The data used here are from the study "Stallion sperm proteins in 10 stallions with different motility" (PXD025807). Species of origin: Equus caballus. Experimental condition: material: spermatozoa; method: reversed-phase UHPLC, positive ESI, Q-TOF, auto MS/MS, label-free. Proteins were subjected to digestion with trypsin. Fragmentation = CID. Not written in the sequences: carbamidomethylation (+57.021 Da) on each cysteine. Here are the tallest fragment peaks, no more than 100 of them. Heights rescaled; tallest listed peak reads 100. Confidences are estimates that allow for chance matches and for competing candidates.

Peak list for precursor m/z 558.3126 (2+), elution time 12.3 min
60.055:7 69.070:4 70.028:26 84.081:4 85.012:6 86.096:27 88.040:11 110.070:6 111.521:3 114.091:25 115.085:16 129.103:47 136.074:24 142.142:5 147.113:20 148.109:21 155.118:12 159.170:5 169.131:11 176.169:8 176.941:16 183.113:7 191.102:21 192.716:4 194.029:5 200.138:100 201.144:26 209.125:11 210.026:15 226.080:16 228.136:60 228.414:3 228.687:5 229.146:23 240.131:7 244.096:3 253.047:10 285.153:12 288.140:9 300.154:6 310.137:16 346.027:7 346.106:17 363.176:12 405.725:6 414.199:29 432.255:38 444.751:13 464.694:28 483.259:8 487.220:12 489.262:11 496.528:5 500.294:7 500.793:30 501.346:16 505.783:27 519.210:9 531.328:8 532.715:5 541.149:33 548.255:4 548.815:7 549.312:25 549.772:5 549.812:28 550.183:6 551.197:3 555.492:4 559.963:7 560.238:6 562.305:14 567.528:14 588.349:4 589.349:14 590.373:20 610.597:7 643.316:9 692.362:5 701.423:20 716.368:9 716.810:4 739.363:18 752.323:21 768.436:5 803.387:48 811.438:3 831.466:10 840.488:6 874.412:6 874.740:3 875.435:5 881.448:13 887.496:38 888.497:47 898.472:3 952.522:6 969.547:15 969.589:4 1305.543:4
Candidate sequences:
#1 LNGQKLWEK, low, 45%
#2 NIGELGVEKR with an M+1 precursor, very low, 25%
The fragments do not clearly separate these candidates.
Ion assignments, taking the likeliest candidate: 84.081 [imm K-NH3] | 86.096 [imm L/I] | 129.103 [y1-H2O+] | 147.113 [y1+] | 200.138 [a2+] | 228.136 [b2+] | 285.153 [b3+] | 444.751 [y7++] | 549.312 [p-H2O++] | 549.812 [p-H2O++ 13C] | 831.466 [y6+] | 840.488 [b7+] | 888.497 [y7+]